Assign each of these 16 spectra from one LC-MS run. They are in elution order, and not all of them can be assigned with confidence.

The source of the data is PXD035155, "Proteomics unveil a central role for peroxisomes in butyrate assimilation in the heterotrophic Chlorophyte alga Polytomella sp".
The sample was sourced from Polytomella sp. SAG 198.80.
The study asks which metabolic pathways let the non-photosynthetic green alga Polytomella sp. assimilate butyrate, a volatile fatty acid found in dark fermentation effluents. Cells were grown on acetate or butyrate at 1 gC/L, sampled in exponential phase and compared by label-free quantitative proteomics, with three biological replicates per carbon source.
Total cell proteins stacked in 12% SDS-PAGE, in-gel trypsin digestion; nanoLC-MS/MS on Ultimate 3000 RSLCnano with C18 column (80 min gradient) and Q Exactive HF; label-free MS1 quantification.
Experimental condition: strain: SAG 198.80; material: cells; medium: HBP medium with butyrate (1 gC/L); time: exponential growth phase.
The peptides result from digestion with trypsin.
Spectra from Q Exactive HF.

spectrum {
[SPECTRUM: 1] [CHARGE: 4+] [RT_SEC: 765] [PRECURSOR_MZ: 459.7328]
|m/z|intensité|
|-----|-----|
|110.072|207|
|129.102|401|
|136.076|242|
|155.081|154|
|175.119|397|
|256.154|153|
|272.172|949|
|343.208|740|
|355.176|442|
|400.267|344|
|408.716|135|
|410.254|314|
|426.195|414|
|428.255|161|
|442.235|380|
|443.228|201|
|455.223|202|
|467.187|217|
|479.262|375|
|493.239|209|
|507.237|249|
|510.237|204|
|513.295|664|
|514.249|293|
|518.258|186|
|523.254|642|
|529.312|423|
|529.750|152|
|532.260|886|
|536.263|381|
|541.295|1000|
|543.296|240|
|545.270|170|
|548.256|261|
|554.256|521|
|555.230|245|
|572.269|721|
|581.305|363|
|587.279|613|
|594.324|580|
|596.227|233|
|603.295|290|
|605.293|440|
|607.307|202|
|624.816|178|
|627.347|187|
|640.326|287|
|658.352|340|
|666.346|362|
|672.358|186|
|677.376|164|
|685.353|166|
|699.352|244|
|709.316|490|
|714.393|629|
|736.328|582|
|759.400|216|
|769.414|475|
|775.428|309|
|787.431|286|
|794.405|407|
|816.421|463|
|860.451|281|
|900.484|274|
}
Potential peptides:
1) KGEQELPGLTTEEKPR, carrying an aluminium ion in place of three protons (+23.958 Da) at an undetermined site, probability 90%
Peak assignments: y(1) at 175.119, y(2) at 272.172, y(3) at 400.267, y(4) at 529.312, y(5) at 658.352, y(6) at 759.400, y(7) at 860.451, b(4) at 467.187, b(5) at 596.227, b(6) at 709.316, y(4)-H2O^2+ at 256.154

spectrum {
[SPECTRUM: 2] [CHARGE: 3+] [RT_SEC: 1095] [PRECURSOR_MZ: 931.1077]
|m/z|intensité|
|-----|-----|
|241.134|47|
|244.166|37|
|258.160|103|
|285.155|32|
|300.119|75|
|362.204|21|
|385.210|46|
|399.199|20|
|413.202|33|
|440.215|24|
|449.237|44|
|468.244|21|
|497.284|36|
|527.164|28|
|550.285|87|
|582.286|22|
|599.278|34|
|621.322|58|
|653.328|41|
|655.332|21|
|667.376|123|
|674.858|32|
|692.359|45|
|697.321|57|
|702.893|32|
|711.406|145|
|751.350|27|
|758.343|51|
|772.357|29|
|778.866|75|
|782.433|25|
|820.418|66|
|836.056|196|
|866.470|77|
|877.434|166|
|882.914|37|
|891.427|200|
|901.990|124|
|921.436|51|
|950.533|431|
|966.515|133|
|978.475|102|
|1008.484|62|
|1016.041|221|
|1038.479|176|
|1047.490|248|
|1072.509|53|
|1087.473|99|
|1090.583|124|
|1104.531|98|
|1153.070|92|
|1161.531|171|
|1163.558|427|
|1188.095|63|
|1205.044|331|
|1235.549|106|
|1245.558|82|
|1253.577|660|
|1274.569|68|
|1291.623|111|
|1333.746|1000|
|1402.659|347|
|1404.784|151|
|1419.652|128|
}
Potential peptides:
1) WVPSDLSN(-17.03)GAPQHQQGGATGGAAATSNTK, probability 65%
Peak assignments: y(3) at 362.204, y(4) at 449.237, y(5) at 550.285, y(6) at 621.322, y(7) at 692.359, y(9) at 820.418, y(10) at 877.434, y(11) at 978.475, y(14) at 1163.558, y(14)^2+ at 582.286, y(15) at 1291.623, y(17)^2+ at 778.866, y(19)^2+ at 891.427, y(23)^2+ at 1047.490, y(25)^2+ at 1161.531, y(26)^2+ at 1205.044, y(27)^2+ at 1253.577, y(27)^3+ at 836.056, b(12) at 1235.549, y(16)-NH3 at 1402.659, y(19)-NH3^2+ at 882.914, y(23)-H2O^2+ at 1038.479, a(2) at 258.160, PSD internal at 300.119, PSDL internal at 413.202

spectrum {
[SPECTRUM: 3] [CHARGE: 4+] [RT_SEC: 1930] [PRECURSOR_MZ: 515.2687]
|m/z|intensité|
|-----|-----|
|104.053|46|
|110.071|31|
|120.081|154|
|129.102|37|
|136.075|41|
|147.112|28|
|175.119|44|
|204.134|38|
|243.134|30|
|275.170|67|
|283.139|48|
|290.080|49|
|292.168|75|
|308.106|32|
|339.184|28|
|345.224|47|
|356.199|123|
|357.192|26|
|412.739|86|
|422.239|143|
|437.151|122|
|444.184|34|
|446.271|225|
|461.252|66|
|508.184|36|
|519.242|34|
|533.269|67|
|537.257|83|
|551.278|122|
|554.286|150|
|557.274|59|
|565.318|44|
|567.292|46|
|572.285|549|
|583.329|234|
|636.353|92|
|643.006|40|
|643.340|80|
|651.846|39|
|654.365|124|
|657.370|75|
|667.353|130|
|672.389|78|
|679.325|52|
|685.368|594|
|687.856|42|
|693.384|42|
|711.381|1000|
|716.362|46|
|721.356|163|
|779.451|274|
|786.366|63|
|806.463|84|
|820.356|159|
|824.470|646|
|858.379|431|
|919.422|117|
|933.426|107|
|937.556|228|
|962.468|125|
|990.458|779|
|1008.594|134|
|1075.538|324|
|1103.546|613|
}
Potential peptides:
1) MGFNDRETVALIGAHTVGR(+14.02), probability 55%
Peak assignments: y(3) at 345.224, y(4) at 446.271, y(5) at 583.329, y(5)^2+ at 292.168, y(6) at 654.365, y(7) at 711.381, y(7)^2+ at 356.199, y(8) at 824.470, y(8)^2+ at 412.739, y(9) at 937.556, y(10) at 1008.594, y(18)^3+ at 643.006, y(5)-H2O at 565.318, y(6)-H2O at 636.353, y(7)-H2O at 693.384, y(8)-H2O at 806.463, imm M at 104.053, imm H at 110.071, imm F at 120.081, y(18)^3+ M+1 at 643.340

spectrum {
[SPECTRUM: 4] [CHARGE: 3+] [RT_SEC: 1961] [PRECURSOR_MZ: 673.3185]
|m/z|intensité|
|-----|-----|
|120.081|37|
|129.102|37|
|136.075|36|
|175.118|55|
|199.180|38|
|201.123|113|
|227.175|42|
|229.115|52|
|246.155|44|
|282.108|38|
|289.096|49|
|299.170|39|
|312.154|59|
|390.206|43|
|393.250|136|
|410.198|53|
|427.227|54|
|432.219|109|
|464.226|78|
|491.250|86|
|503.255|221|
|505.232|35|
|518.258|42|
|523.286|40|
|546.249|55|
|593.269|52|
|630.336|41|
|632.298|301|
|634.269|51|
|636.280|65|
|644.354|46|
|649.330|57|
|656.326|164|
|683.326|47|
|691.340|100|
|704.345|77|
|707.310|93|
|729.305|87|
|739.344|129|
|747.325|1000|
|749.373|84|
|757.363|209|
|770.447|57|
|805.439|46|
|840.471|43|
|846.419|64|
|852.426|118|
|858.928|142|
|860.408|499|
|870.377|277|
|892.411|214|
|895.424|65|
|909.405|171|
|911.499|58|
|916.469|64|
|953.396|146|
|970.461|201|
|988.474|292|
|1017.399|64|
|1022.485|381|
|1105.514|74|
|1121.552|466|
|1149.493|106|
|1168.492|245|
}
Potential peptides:
1) DLTLNGAVSQM(+15.99)YNEMASR as its M+2 isotope, probability 65%
2) DLTLN(+0.98)GAVSQM(+15.99)YNEMASR as its M+1 isotope, probability 20%
Deamidation and a 13C precursor both add about 1 Da.
Peak assignments under the best match: y(1) at 175.118, y(4) at 464.226, y(5) at 593.269, y(6) at 707.310, y(7) at 870.377, y(8) at 1017.399, b(2) at 229.115, y(10)-CH4SO at 1168.492, b(3)-H2O at 312.154, a(2) at 201.123, imm Y at 136.075

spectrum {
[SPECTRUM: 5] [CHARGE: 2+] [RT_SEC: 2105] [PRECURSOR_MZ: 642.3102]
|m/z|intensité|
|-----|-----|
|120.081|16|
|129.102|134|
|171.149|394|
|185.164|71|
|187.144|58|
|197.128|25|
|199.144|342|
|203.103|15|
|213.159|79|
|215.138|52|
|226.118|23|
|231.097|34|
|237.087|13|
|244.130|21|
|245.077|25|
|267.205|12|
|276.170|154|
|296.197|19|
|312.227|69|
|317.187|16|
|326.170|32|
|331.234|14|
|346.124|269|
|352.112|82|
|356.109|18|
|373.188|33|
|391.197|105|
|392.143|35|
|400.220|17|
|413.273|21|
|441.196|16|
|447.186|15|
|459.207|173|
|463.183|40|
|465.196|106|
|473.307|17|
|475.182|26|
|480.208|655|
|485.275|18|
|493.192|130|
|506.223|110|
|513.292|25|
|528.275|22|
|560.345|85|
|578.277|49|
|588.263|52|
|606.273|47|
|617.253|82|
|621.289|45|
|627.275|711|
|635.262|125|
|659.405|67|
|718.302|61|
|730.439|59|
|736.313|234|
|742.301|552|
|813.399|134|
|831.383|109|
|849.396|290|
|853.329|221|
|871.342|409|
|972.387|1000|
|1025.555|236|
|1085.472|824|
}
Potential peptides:
1) VVLTEDFKDW(+31.99), probability 90%
Peak assignments: y(1) at 237.087, y(2) at 352.112, y(3) at 480.208, y(4) at 627.275, y(5) at 742.301, y(6) at 871.342, y(7) at 972.387, y(8) at 1085.472, b(2) at 199.144, b(3) at 312.227, b(4) at 413.273, y(3)-NH3 at 463.183, y(6)-H2O at 853.329, a(2) at 171.149, VL-CO internal at 185.164, LT-CO internal at 187.144, LT-H2O internal at 197.128, TE-CO internal at 203.103, VL internal at 213.159, LT internal at 215.138, TE internal at 231.097, KD internal at 244.130, ED internal at 245.077, FK internal at 276.170, TED internal at 346.124, DFK internal at 391.197, EDF internal at 392.143, LTED internal at 459.207, TEDF internal at 493.192, DFKD internal at 506.223, imm F at 120.081

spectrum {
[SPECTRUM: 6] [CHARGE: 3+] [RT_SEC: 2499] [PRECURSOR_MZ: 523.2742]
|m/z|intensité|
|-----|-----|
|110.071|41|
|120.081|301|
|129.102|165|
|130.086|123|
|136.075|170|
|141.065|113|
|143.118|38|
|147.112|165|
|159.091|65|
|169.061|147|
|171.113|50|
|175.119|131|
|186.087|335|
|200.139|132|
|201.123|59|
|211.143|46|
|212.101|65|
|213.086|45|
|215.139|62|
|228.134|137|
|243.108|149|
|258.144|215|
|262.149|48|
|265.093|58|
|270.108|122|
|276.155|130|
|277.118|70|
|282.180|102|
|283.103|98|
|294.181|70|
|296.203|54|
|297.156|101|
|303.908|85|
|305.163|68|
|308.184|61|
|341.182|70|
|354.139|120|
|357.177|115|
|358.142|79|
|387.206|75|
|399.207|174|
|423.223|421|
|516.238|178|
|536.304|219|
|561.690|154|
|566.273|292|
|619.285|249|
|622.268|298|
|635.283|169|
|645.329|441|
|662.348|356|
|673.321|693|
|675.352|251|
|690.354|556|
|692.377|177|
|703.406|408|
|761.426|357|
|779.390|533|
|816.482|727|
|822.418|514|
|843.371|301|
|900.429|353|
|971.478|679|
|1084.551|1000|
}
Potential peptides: unidentified

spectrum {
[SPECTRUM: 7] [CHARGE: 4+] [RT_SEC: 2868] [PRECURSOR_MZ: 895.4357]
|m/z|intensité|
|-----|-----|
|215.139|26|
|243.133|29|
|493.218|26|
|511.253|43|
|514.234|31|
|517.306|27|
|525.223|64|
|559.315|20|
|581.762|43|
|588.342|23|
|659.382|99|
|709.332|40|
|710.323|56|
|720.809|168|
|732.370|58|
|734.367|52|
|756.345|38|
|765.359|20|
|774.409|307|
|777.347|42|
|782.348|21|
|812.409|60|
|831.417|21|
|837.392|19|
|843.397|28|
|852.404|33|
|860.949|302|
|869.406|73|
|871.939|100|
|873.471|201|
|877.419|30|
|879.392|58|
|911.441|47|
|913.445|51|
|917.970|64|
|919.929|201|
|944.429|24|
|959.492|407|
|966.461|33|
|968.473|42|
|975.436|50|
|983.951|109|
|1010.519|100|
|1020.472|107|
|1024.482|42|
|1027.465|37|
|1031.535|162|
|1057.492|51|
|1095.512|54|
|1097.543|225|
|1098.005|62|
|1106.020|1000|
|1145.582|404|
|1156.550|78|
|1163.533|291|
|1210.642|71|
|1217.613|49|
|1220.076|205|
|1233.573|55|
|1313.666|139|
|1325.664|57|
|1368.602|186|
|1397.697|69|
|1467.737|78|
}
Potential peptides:
1) M(+15.99)NSQVSHLNLYDLFGTPGVAADISHVNTNAQVK with a sodium ion in place of a proton (+21.982 Da); the site is not settled, probability 40%
Peak assignments: y(5) at 559.315, y(7) at 774.409, y(8) at 873.471, y(9) at 1010.519, y(10) at 1097.543, y(11) at 1210.642, y(12) at 1325.664, y(14) at 1467.737, y(14)^2+ at 734.367, y(16)^2+ at 812.409, y(17)^2+ at 860.949, y(23)^2+ at 1220.076, b(9) at 1027.465, b(9)^2+ at 514.234, b(12)^2+ at 720.809, b(13)^2+ at 777.347, b(15)^2+ at 879.392

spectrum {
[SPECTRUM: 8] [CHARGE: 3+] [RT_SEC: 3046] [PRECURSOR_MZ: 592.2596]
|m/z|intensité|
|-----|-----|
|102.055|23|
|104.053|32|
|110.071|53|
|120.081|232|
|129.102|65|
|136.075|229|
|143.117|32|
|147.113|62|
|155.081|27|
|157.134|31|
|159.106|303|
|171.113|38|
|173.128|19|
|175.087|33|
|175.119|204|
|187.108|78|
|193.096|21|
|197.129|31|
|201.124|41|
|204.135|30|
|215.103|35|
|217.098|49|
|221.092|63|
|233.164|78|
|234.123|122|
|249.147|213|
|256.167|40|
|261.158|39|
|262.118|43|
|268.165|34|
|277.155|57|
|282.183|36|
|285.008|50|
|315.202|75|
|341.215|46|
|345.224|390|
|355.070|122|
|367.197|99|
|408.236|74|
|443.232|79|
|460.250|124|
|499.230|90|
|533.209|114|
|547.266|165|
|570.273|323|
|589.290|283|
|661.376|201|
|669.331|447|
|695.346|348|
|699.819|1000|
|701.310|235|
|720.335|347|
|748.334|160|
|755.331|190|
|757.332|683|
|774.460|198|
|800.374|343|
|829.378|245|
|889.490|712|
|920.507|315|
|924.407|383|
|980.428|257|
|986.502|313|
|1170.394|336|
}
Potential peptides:
1) NFDSVIPEMMEDGIR, carrying a sodium ion in place of a proton (+21.982 Da) at an undetermined site, probability 90%
Peak assignments: y(1) at 175.119, y(3) at 345.224, y(4) at 460.250, y(5) at 589.290, y(6) at 720.335, y(12)^2+ at 699.819, y(13)^2+ at 757.332, b(2) at 262.118, b(8) at 924.407, y(13)-H2O^2+ at 748.334, a(2) at 234.123, imm E at 102.055, imm M at 104.053, imm F at 120.081

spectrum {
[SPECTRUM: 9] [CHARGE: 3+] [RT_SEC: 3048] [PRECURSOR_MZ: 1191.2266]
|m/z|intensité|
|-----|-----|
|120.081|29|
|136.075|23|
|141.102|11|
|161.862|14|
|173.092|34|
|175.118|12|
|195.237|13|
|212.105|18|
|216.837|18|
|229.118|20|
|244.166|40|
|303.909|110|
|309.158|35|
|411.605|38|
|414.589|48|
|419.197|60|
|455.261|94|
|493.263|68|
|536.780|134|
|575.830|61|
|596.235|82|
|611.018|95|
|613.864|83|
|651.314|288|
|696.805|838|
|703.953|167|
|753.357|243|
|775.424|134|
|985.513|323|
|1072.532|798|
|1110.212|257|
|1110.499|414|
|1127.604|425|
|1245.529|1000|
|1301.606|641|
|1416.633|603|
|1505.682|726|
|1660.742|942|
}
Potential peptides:
1) TAAPPNQSLDYSENFLYMLDGGN(+0.98)SPNYRPNPK, probability 90%
Peak assignments: y(2) at 244.166, y(4) at 455.261, y(8) at 985.513, y(8)^2+ at 493.263, y(9)^2+ at 536.780, y(12) at 1301.606, y(12)^2+ at 651.314, y(13) at 1416.633, y(15) at 1660.742, b(2) at 173.092, imm F at 120.081, imm Y at 136.075

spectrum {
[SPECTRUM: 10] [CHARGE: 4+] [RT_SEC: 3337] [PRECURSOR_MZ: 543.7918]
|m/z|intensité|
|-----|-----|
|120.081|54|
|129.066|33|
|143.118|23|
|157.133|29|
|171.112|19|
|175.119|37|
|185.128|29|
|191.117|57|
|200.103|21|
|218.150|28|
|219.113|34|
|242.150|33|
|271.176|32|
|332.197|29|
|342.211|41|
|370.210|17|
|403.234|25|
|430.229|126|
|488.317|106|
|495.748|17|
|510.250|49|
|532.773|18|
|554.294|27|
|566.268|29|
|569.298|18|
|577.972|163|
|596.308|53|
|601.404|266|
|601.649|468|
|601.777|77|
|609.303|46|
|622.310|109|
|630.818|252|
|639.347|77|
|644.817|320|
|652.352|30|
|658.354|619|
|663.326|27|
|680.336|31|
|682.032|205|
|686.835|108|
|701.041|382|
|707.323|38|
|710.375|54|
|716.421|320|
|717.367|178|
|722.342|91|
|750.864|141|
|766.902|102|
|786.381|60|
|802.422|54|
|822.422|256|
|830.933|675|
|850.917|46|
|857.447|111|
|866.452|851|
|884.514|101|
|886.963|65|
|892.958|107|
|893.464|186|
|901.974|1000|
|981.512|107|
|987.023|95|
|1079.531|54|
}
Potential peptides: no confident match

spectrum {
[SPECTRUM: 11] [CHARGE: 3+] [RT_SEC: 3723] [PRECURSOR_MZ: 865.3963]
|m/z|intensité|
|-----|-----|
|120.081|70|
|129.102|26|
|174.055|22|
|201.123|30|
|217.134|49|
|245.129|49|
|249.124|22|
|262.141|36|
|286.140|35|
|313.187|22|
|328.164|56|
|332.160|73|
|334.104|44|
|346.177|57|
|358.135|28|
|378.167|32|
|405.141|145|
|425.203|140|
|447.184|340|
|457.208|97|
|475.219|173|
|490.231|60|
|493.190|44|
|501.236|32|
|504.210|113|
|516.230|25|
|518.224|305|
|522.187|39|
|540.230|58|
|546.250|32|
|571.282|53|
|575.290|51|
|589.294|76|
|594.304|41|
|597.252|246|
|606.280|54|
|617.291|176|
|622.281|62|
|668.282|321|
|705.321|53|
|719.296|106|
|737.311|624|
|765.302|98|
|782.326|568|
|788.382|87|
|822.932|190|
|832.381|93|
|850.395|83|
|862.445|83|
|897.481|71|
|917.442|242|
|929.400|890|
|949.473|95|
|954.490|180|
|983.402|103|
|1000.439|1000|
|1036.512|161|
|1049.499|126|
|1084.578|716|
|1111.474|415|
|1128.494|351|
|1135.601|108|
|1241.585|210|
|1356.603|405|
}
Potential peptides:
1) LW(+31.99)DAVPFTEFDLQAFNAGDYDK, probability 90%
Peak assignments: y(2) at 262.141, y(3) at 425.203, y(4) at 540.230, y(5) at 597.252, y(6) at 668.282, y(7) at 782.326, y(8) at 929.400, y(9) at 1000.439, y(10) at 1128.494, y(11) at 1241.585, y(12) at 1356.603, b(2) at 332.160, b(3) at 447.184, b(4) at 518.224, b(5) at 617.291, y(1)-H2O at 129.102, y(7)-NH3 at 765.302, y(9)-NH3 at 983.402, y(10)-NH3 at 1111.474, a(4) at 490.231, a(5) at 589.294, PF-CO internal at 217.134, PF internal at 245.129, FT internal at 249.124, DAV internal at 286.140, LQA internal at 313.187, PFT-H2O internal at 328.164, W(+31.99)D internal at 334.104, PFT internal at 346.177, NAGD internal at 358.135, FTE internal at 378.167, W(+31.99)DA internal at 405.141, PFTE internal at 475.219, TEFD internal at 493.190, W(+31.99)DAV internal at 504.210, PFTEFD internal at 737.311, imm F at 120.081

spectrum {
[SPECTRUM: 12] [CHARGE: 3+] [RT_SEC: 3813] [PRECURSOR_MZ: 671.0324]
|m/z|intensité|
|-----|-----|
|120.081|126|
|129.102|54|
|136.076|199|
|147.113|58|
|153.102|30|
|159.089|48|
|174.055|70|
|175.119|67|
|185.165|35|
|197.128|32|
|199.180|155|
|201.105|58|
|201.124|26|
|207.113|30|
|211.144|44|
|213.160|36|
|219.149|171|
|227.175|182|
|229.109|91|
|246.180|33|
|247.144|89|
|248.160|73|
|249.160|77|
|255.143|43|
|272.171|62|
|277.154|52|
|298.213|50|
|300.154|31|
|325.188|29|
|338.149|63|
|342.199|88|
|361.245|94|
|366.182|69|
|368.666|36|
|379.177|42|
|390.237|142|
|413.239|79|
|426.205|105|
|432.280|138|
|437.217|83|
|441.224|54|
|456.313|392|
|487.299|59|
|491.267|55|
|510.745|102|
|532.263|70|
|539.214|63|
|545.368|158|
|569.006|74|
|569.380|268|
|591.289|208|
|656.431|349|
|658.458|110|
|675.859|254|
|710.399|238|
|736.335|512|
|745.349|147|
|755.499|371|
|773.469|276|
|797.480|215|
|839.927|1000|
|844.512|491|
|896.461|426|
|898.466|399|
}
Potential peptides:
1) LIYLPMN(+0.98)GTYADLLALTK, probability 90%
Peak assignments: y(1) at 147.113, y(2) at 248.160, y(3) at 361.245, y(4) at 432.280, y(5) at 545.368, y(6) at 658.458, y(7) at 773.469, y(8) at 844.512, b(2) at 227.175, b(3) at 390.237, y(1)-H2O at 129.102, a(2) at 199.180, LLA internal at 298.213, ADL internal at 300.154, DLL internal at 342.199, ADLL internal at 413.239, imm Y at 136.076

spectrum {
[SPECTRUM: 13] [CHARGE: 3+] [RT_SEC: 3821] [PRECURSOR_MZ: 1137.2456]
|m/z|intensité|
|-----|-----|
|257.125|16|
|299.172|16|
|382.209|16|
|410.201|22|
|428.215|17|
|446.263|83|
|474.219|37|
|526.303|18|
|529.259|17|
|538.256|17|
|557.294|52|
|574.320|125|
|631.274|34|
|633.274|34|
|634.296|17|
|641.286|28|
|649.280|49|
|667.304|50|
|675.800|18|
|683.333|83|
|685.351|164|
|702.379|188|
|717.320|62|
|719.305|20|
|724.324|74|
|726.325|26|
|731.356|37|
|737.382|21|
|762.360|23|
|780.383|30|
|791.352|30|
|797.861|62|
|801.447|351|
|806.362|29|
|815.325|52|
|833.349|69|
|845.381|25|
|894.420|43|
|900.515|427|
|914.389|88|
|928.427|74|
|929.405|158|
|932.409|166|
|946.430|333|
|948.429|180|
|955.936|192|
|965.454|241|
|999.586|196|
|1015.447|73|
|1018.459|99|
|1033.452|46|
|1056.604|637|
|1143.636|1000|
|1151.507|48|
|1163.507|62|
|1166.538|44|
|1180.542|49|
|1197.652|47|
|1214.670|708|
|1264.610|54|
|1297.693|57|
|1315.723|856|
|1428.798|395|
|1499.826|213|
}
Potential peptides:
1) TSGLDC(+71.04)ANISFTTTEINAALTASGVVVQQGLEK, probability 70%
Peak assignments: y(4) at 446.263, y(5) at 574.320, y(6) at 702.379, y(7) at 801.447, y(8) at 900.515, y(9) at 999.586, y(10) at 1056.604, y(11) at 1143.636, y(12) at 1214.670, y(13) at 1315.723, y(14) at 1428.798, y(15) at 1499.826, b(5) at 474.219, b(7) at 719.305, b(8) at 833.349, b(9) at 946.430, b(10) at 1033.452, b(11) at 1180.542, y(5)-NH3 at 557.294, y(6)-NH3 at 685.351, y(12)-NH3 at 1197.652, b(9)-H2O at 928.427, b(9)-NH3 at 929.405, b(10)-H2O at 1015.447, b(11)-NH3 at 1163.507, QQ internal at 257.125, ANI internal at 299.172, EINA internal at 428.215

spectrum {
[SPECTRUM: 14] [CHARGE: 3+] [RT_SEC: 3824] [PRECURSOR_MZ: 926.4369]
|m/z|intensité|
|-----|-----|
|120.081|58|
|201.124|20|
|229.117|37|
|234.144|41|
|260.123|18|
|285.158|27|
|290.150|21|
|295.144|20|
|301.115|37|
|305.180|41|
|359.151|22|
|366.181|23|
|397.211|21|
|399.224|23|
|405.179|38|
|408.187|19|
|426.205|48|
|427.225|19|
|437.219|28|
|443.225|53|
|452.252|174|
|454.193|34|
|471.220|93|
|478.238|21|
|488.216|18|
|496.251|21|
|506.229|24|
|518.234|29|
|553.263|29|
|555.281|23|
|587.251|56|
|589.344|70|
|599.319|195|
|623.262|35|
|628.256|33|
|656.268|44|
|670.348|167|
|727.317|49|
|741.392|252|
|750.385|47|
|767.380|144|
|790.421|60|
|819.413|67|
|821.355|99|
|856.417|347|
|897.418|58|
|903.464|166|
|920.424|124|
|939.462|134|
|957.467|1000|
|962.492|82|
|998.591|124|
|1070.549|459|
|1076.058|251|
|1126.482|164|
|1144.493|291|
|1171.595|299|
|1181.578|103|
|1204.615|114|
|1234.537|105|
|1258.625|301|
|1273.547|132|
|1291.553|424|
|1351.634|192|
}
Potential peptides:
1) GLN(+0.98)GQPTVEC(+57.02)SFVESTLTDAAFFASK, probability 90%
2) GLNGQ(+0.98)PTVEC(+57.02)SFVESTLTDAAFFASK, probability 10%
The doubt is over which residue is modified.
Peak assignments under the best match: y(2) at 234.144, y(3) at 305.180, y(4) at 452.252, y(5) at 599.319, y(6) at 670.348, y(7) at 741.392, y(8) at 856.417, y(9) at 957.467, y(10) at 1070.549, y(11) at 1171.595, y(12) at 1258.625, b(5) at 471.220, b(9) at 897.418, b(11) at 1144.493, b(12) at 1291.553, y(9)-H2O at 939.462, y(25)-H2O^2+ at 1351.634, b(5)-NH3 at 454.193, b(8)-H2O at 750.385, b(11)-H2O at 1126.482, b(12)-H2O at 1273.547, a(5) at 443.225, prec-H2O^3+ at 920.424, TV internal at 201.124, LN(+0.98) internal at 229.117, AAF internal at 290.150, FF internal at 295.144, N(+0.98)GQ internal at 301.115, AFF internal at 366.181, DAAF internal at 405.179, AAFF internal at 437.219, PTVEC(+57.02) internal at 587.251, imm F at 120.081

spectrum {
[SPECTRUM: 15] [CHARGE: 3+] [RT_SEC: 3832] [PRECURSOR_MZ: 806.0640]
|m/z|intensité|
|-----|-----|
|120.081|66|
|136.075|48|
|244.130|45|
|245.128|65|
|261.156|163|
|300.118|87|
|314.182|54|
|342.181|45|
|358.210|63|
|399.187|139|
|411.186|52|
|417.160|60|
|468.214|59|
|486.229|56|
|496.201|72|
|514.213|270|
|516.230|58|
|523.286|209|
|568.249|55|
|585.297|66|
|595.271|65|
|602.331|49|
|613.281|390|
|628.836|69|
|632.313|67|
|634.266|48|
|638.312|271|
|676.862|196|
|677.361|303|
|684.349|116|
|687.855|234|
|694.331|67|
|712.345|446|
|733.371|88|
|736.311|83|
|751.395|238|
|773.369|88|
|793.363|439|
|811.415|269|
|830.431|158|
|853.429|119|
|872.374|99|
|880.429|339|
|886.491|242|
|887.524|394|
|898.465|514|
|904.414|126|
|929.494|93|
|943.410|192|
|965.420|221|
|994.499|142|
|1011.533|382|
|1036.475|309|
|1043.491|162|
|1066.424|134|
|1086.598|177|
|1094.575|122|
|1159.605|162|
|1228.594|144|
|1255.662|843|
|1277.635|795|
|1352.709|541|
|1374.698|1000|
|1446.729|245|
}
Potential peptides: unassigned

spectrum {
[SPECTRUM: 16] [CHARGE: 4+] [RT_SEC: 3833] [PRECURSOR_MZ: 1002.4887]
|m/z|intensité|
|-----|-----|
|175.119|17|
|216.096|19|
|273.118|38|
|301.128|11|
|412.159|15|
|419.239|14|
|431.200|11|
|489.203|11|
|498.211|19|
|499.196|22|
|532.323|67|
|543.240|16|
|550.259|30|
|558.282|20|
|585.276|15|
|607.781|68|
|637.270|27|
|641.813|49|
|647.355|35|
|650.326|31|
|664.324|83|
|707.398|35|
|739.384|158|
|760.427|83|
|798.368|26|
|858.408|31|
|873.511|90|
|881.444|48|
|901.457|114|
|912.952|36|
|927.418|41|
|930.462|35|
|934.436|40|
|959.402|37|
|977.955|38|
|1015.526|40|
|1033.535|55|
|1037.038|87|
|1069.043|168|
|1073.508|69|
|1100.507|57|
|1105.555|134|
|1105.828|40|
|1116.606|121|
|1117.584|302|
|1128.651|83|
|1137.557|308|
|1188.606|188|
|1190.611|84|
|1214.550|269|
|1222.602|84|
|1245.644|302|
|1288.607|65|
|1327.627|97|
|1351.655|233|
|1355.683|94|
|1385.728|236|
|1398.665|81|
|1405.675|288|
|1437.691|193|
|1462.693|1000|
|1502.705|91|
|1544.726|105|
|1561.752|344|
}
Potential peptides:
1) SQGWGIVEFETAEEAVHAIQTMN(+0.98)GQM(+15.99)FMNRPLLVR, probability 45%
2) SQGWGIVEFETAEEAVHAIQTMN(+0.98)GQMFM(+15.99)NRPLLVR, probability 40%
The doubt is over which residue is modified.
Peak assignments under the best match: y(1) at 175.119, y(12)^2+ at 739.384, y(15)^2+ at 912.952, y(17)^2+ at 1033.535, y(18)^2+ at 1069.043, y(19)^2+ at 1137.557, y(21)^2+ at 1222.602, y(23)^2+ at 1351.655, y(23)^3+ at 901.457, y(25)^2+ at 1437.691, b(2) at 216.096, b(3) at 273.118, y(9)-NH3 at 1128.651, y(18)-CH4SO^2+ at 1037.038, y(19)-CH4SO^2+ at 1105.555, y(21)-CH4SO^2+ at 1190.611, b(5)-H2O at 498.211, b(5)-NH3 at 499.196, b(12)-NH3 at 1288.607, b(17)-NH3^2+ at 927.418, GWG internal at 301.128